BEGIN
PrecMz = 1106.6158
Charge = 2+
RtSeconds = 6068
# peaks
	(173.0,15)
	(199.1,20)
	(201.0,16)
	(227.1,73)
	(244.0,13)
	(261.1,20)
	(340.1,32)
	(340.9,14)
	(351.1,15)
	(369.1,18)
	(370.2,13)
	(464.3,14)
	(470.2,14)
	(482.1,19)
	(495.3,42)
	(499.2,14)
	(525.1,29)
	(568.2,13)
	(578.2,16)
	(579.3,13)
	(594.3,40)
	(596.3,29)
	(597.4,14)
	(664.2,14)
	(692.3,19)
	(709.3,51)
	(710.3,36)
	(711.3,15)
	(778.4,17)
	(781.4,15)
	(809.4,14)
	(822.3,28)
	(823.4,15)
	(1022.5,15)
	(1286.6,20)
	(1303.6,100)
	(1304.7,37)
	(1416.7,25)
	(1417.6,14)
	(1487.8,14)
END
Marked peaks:
261.1 y2 +NK
495.3 y4 +SF
594.3 y5 +V
709.3 y6 +D
822.3 y7 +L
1022.5 y9 +SI
568.2 y10++ +L
1303.6 y12 +PA
1416.7 y13 +L
1487.8 y14 +A
201.0 b2 +SL
244.0 y2-NH3
692.3 y6-NH3
1286.6 y12-NH3
778.4 b8-H2O
173.0 a2
823.4 y7 isotope
1304.7 y12 isotope
1417.6 y13 isotope
Candidates:
1. SLPELGQALPALSILDVSFNK	high, 99%
Mods: none
Calculated mass: 2211.2151 Da
Cleavages seen: 11 of 20
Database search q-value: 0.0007
Residues whose order the peaks leave open: S1-L2, P3-Q7, P10-A11, S13-I14, S18-F19, N20-K21

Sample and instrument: Protein digestion was performed with trypsin. Precursor fragmentation: HCD. Fragment tolerance: 0.5 m/z.